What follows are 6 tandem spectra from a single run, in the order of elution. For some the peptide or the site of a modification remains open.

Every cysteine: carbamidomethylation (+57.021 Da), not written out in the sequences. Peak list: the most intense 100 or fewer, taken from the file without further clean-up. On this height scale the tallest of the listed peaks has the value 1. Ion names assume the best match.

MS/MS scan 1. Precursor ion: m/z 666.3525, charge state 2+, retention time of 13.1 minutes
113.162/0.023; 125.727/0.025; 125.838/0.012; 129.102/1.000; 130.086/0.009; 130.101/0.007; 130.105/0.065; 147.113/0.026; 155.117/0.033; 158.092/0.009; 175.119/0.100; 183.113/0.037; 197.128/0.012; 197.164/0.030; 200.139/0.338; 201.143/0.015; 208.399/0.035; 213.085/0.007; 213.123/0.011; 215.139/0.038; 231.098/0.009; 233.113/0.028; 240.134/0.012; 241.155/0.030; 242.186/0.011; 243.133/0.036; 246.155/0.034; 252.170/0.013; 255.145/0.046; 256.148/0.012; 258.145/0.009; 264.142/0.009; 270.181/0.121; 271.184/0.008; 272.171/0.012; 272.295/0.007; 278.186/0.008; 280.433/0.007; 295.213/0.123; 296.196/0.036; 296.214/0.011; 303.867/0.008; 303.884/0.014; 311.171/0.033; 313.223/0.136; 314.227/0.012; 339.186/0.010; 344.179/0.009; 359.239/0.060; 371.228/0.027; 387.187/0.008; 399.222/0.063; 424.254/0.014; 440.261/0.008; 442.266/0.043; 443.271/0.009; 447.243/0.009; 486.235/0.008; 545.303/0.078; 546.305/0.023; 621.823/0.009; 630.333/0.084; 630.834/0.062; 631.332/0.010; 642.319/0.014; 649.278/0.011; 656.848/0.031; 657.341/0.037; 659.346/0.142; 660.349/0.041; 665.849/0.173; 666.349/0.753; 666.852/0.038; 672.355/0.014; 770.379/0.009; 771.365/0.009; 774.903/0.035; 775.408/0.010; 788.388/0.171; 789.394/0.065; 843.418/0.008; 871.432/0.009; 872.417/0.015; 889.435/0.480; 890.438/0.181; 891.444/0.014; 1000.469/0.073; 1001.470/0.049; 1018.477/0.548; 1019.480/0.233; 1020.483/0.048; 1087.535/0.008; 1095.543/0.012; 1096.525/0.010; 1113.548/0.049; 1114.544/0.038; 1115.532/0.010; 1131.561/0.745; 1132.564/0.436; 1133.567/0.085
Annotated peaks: no ion series assigned
Matches: no confident match

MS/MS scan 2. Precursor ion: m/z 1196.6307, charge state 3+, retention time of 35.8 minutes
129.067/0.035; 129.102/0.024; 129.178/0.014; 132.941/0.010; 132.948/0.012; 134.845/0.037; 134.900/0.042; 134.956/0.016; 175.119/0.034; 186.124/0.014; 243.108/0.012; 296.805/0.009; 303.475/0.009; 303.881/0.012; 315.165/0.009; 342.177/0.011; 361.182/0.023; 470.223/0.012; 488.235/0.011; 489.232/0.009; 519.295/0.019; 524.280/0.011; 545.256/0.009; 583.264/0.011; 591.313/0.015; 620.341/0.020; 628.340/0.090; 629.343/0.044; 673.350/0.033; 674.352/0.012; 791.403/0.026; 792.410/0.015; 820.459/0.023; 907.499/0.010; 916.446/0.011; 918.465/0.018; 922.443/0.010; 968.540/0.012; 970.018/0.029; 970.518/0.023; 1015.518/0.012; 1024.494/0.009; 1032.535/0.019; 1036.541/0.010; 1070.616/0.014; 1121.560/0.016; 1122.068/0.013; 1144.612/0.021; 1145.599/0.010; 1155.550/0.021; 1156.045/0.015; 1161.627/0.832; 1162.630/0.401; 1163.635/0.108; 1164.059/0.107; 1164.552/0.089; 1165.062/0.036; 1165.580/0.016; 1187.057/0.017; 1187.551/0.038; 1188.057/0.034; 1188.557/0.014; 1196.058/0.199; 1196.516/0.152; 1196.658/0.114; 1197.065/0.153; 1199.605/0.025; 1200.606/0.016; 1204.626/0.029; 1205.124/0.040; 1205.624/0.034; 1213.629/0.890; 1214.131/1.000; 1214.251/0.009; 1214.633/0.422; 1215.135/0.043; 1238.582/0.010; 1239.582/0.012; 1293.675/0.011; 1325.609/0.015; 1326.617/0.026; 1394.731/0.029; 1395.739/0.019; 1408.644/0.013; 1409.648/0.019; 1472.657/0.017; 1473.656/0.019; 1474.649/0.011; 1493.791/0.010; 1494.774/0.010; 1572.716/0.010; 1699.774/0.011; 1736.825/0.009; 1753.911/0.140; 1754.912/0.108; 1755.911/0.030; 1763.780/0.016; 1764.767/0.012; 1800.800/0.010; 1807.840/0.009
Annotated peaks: no ion series assigned
Matches: unknown

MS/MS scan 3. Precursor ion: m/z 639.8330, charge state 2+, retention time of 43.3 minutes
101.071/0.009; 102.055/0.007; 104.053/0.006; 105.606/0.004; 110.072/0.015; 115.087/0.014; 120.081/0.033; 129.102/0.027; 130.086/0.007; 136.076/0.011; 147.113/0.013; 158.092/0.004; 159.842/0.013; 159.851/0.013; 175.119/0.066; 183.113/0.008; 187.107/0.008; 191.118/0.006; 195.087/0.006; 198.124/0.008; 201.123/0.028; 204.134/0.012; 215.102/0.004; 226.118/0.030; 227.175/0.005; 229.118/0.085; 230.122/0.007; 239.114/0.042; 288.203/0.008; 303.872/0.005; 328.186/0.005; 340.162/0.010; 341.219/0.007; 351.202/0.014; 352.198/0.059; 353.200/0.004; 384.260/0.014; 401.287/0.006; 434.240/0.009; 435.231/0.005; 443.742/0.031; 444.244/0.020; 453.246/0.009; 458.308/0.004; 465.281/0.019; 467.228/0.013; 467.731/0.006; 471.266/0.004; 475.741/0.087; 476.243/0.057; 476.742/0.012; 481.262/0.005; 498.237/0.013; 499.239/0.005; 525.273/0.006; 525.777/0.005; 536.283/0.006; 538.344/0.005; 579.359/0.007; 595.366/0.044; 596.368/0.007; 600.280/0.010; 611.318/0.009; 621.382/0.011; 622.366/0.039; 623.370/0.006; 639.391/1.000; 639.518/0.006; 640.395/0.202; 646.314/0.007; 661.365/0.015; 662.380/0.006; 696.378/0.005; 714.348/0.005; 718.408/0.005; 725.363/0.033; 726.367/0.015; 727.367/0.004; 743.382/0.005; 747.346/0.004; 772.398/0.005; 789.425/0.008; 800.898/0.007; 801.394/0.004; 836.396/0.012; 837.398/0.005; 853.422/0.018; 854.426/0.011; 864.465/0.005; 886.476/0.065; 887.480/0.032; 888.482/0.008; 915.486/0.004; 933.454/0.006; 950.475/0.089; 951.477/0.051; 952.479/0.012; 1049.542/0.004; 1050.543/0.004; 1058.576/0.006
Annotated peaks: no ion series assigned
Matches: not identified

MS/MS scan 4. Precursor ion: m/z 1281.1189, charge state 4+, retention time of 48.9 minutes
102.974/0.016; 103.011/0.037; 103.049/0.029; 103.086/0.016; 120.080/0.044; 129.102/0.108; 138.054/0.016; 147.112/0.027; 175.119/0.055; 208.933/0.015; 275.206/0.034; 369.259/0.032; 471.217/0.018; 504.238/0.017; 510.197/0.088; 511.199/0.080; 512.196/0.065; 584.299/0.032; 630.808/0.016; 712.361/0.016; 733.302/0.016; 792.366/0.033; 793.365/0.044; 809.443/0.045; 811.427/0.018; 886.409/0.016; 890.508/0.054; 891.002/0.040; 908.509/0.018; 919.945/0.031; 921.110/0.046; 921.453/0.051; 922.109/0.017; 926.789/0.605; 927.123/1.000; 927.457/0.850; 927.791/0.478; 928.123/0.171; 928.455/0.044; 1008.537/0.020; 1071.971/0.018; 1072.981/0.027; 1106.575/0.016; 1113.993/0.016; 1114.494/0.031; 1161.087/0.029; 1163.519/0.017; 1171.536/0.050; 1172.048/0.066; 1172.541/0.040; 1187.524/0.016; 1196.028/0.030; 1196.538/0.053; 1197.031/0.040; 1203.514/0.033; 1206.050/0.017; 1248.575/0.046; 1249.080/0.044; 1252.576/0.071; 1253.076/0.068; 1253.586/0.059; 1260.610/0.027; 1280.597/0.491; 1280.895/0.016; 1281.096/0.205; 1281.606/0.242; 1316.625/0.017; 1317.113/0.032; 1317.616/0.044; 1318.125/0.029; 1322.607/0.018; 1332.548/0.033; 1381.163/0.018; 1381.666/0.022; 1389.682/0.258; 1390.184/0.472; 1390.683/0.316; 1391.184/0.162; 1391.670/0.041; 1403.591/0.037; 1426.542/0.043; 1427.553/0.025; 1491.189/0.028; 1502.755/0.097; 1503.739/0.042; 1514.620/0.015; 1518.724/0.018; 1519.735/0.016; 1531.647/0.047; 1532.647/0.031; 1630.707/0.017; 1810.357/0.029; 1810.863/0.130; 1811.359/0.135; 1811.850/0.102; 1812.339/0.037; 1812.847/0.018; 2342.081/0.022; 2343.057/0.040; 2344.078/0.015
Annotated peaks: no ion series assigned
Matches: none found

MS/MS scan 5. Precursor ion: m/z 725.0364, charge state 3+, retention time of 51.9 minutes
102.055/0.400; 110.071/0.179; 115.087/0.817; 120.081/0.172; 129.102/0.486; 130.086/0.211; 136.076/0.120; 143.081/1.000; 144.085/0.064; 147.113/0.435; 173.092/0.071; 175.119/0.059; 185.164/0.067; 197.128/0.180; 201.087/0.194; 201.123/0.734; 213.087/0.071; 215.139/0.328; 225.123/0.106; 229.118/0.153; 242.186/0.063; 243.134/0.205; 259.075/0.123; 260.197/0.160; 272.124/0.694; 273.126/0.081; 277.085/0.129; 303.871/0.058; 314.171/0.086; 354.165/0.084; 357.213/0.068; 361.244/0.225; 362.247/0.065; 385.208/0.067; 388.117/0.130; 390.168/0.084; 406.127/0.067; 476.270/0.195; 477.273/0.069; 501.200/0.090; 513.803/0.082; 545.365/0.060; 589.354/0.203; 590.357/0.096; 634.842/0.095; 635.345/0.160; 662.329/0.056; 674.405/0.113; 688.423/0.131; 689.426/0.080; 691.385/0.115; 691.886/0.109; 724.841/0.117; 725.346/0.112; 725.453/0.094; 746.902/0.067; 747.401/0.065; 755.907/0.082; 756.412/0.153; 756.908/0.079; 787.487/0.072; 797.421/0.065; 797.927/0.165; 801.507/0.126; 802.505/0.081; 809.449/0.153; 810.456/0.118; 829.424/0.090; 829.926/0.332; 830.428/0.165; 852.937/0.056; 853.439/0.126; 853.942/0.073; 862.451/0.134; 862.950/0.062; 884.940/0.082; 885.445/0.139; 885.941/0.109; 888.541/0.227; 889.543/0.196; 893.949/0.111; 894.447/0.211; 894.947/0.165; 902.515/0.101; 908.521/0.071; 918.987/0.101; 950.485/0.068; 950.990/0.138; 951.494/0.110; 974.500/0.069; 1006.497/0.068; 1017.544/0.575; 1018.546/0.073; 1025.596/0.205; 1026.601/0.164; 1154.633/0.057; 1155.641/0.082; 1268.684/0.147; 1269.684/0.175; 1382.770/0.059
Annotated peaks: no ion series assigned
Matches: no reliable match
A peptide near this m/z would explain some peaks: AAELEM[+15.9949]ELNEHSLVIDTLK [z=3] - b2 at 143.081, y1 at 147.113, y2 at 260.197, b3 at 272.124, y3 at 361.244, b4 at 385.208, y4 at 476.270, y5 at 589.354, y6 at 688.423, y7 at 801.507, y8 at 888.541, y9 at 1025.596, y11 at 1268.684

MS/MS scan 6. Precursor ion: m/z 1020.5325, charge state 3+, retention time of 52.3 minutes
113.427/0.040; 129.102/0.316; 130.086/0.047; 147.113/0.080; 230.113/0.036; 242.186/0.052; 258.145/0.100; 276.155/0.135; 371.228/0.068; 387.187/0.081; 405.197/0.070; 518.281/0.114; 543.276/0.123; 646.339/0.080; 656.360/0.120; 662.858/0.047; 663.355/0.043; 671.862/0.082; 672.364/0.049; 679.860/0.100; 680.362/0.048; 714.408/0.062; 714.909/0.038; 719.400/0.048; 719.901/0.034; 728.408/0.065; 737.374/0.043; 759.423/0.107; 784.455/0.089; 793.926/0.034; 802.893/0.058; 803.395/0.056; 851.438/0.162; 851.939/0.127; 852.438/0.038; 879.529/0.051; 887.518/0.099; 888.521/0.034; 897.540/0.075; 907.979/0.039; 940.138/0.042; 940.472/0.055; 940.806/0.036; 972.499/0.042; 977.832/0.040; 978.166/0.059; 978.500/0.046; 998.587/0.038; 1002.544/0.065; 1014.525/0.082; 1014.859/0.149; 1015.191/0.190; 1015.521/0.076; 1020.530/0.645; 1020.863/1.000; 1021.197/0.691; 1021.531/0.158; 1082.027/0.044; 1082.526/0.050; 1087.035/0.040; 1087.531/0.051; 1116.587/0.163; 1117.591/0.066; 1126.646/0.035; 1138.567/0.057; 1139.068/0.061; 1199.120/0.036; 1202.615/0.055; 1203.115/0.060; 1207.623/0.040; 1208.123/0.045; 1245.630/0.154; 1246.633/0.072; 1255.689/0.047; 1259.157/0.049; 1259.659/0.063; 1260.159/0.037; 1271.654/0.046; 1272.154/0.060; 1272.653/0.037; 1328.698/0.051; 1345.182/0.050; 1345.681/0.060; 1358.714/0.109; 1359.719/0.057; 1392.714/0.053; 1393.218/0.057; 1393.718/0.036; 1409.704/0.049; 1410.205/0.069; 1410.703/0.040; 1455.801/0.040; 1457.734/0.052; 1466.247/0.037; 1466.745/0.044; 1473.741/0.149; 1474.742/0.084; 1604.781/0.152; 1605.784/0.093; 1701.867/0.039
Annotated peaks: no ion series assigned
Matches: none found

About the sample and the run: This sample is of Homo sapiens origin. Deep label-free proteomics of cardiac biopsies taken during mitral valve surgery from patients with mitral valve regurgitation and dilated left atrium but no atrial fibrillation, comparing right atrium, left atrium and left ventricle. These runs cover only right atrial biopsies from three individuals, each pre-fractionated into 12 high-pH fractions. Sample conditions: material: right atrium biopsy; clinical group: mitral valve regurgitation; fraction: 9. Digestion enzyme: trypsin. MS instrument: Q Exactive | fragmentation: HCD.